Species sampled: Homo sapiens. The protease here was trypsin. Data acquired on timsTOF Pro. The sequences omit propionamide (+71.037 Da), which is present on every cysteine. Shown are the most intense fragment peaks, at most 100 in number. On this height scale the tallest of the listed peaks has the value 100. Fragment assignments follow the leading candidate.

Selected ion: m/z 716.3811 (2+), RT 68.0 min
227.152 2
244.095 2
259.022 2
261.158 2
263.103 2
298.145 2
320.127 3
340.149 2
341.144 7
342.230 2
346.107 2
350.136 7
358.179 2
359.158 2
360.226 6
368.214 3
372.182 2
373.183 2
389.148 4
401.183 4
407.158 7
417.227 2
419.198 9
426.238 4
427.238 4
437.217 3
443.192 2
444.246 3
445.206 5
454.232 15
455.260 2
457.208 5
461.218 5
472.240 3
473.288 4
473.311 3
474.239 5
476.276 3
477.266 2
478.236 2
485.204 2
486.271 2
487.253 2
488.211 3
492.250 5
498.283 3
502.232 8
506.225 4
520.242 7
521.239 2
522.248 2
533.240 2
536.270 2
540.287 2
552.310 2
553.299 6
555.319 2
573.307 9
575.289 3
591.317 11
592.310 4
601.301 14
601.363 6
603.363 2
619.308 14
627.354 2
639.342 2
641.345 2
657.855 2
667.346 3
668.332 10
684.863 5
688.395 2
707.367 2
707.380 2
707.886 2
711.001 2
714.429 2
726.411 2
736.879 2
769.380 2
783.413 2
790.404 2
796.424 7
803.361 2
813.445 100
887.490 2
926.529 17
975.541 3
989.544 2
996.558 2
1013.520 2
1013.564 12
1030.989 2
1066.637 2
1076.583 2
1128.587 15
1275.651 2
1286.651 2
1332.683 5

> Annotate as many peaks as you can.
y2 = 261.158 | y3 = 360.226 | y4 = 473.311 | y5 = 601.363 | y7 = 813.445 | y8 = 926.529 | y9 = 1013.564 | y10 = 1128.587 | y11 = 1275.651 | y12 = 1332.683 | b4 = 419.198 | b5 = 506.225 | b6 = 619.308 | y7-NH3 = 796.424 | y8-NH3^2 = 455.260 | y9-H2O^2 = 498.283 | b4-H2O = 401.183 | b5-H2O = 488.211 | b6-H2O = 601.301 | a6 = 591.317 | precursor-H2O^2 = 707.367 | int DQ = 244.095 | int FD = 263.103 | int GFD = 320.127 | int PDQ = 341.144 | int FDS = 350.136 | int GFDS = 407.158 | int LPDQ = 454.232 | int PDQLV = 553.299 | int PDQLVN = 667.346

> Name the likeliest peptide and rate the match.
VGFDSLPDQLVNK (confidence 0.99)

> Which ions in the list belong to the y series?
y2, y3, y4, y5, y7, y8, y9, y10, y11 and y12.

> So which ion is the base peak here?
You are looking at y7 at m/z 813.445, which corresponds to the last 7 residues (PDQLVNK), charge 1+.